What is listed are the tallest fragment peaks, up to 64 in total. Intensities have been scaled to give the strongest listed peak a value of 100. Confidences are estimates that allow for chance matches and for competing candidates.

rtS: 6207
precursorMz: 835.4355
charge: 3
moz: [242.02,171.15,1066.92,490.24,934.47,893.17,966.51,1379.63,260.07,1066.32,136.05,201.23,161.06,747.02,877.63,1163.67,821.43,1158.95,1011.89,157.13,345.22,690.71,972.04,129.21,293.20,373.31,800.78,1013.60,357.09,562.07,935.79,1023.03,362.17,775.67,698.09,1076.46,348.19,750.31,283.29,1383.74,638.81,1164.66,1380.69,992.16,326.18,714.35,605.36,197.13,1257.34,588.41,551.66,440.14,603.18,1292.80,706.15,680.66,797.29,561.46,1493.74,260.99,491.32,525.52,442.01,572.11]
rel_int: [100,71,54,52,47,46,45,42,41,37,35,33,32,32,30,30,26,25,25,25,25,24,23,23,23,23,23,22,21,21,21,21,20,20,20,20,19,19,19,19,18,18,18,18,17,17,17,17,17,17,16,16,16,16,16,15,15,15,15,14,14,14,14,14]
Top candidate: STAISLFYELSENDLAFIKQSK (confidence 99%)
PTMs: none
Chemical formula: C114H178N26O37
Theoretical neutral mass: 2503.2846 Da
Precursor error: +0.0 ppm
Cleavages seen: 16 of 21
Neutral mass: 2503.285 Da
Fragment annotation: 362.17 -> y3 +QSK | 490.24 -> y4 +K | 603.18 -> y5 +I | 750.31 -> y6 +F | 821.43 -> y7 +A | 934.47 -> y8 +L | 525.52 -> y9++ +D | 1163.67 -> y10 +N | 1379.63 -> y12 +SE | 690.71 -> y12++ | 747.02 -> y13++ +L | 893.17 -> y15++ +YE | 966.51 -> y16++ +F | 1023.03 -> y17++ +L | 1066.92 -> y18++ +S | 1158.95 -> y20++ +AI | 260.07 -> b3 +STA | 373.31 -> b4 +I | 242.02 -> b3-H2O | 161.06 -> a2 | 345.22 -> y3-NH3 or a4 | 136.05 -> Y immonium | 491.32 -> y4 13C | 1164.66 -> y10 13C | 1380.69 -> y12 13C

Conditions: Sampled organism(s): Xenopus laevis. The study asks why the histone variant H3.3, and in particular its serine 31, is required for Xenopus gastrulation. Biotinylated H3.3 N-terminal tail peptides (wild type, S31A, phospho-mimic S31D) were used as baits in pull-downs from interphase or mitotic Xenopus egg extracts to identify proteins attracted or repelled by the S31 change. Sample details: material: egg extract; extract: biotinylated H3.3 N-terminal tail peptide pull-down, streptavidin beads. The digestion used trypsin. The instrument was Orbitrap Fusion, and the fragmentation method was HCD. Fragment masses are of low resolution, good to about 0.5 m/z.